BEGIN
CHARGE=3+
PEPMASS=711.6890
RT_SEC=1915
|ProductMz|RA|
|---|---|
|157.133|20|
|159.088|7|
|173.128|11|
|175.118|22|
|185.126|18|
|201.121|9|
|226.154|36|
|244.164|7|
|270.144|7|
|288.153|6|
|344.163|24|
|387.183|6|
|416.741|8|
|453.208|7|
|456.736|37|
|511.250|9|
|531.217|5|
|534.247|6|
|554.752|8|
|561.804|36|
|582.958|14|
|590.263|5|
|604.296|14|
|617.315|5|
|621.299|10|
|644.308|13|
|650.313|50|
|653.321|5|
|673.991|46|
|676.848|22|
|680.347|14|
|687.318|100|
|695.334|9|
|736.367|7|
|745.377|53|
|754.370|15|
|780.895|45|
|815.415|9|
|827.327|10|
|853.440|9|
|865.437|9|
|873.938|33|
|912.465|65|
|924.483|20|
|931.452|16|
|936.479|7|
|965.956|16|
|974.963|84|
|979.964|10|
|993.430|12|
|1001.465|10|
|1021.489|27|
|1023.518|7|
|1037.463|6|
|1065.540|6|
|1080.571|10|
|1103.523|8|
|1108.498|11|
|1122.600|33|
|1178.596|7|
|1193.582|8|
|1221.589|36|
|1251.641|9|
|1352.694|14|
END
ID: IASDWAHTEPLPKPHYDR - high
Modified residues: none | Intensity explained: 78% | Measured neutral mass: 2132.045 Da | Order taken from the database: Y16-D17
Identified fragments: y(1) at 175.12, y(3) at 453.21, y(4) at 590.26, y(5) at 687.32, y(5)(2+) at 344.16, y(6) at 815.42, y(7) at 912.47, y(7)(2+) at 456.74, y(9) at 1122.60, y(9)(2+) at 561.80, y(10) at 1251.64, y(11) at 1352.69, y(11)(2+) at 676.85, y(12)(2+) at 745.38, y(13)(2+) at 780.90, y(14)(2+) at 873.94, y(15)(2+) at 931.45, y(15)(3+) at 621.30, y(16)(2+) at 974.96, y(16)(3+) at 650.31, y(17)(3+) at 673.99, b(2) at 185.13, b(4) at 387.18, b(6) at 644.31, b(10) at 1108.50, b(10)(2+) at 554.75, b(11) at 1221.59, b(17)(2+) at 979.96, y(10)-H2O(2+) at 617.32, y(12)-H2O(2+) at 736.37, y(16)-H2O(2+) at 965.96, y(17)-H2O(2+) at 1001.47, b(9)-H2O at 993.43, a(2) at 157.13, a(3) at 244.16, a(11) at 1193.58, internal-PK at 226.15
Probably mixed in: AGNTGVAVTLYDSR (2+), giving y(5) at 653.32, y(6) at 754.37, y(7) at 853.44, y(10) at 1080.57

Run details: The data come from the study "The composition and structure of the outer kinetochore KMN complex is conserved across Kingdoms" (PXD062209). The sample was prepared from Arabidopsis thaliana. Experimental condition: material: cell suspension culture; extract: GSrhino affinity purification, on-bead digest. Digestion protease: trypsin. Note that the instrument was Q Exactive.